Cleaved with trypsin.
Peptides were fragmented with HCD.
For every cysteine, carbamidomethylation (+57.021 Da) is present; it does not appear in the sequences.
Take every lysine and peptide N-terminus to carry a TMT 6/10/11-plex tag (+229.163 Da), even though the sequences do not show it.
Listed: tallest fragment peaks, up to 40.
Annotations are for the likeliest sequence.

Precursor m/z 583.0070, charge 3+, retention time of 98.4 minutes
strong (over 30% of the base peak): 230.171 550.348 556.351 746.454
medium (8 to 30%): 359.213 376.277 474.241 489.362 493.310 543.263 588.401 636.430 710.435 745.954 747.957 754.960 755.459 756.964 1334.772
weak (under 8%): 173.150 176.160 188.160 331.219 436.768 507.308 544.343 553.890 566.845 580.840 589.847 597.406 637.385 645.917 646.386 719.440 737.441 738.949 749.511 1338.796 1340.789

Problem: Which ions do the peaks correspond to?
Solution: y1 +K 376.277 | y2 +L 489.362 | y3 +F 636.430 | y4 +L 749.511 | y5++ +K 553.890 | y6++ +S(+79.97) 637.385 | b1 +E 359.213 | b2 +D 474.241 | y6-H3PO4++ 588.401 | y7-H3PO4++ 645.917 | b3-H3PO4 543.263 | b5-H3PO4++ 507.308 | b6-H3PO4++ 580.840 | a1 331.219 | prec-H3PO4+++ 550.348 | whole tag 230.171

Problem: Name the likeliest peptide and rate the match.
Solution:
1. EDS(+79.97)KLFLK (very strong)

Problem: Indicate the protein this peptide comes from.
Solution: Large neutral amino acids transporter small subunit 4 (Slc43a2, Q8CGA3), residues 550 to 557.

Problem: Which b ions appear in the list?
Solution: b1 and b2.

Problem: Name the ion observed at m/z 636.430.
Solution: The ion y3 accounts for m/z 636.430: the last 3 residues (FLK), charge 1+.

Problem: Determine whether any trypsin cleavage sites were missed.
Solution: 1 missed: after K4.